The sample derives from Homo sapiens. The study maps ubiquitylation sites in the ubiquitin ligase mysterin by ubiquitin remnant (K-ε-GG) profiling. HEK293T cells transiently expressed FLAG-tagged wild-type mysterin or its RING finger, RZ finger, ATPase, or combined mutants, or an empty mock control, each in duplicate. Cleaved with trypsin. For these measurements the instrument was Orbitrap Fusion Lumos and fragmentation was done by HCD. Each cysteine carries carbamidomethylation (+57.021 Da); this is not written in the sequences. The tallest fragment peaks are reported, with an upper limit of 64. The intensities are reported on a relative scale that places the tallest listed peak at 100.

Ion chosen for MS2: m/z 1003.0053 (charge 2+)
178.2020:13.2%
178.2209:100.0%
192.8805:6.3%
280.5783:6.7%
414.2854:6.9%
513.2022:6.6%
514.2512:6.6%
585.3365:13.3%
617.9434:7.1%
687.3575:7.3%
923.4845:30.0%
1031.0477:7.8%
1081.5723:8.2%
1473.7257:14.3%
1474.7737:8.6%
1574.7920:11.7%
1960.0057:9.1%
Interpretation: STK[GG]TGTAYTFFTPNNIK
How sure: fairly high, 90%
Modified residues: a diglycine remnant of ubiquitin on K3 | Formula: C90H137N23O29 | Calculated monoisotopic mass: 2003.9953 Da | Mass error: +0.4 ppm | Intensity explained: 18% | Taxon: Homo sapiens
Ion assignments: 1473.73 y13 | 585.34 y5 | 1574.79 y14 | 1081.57 y9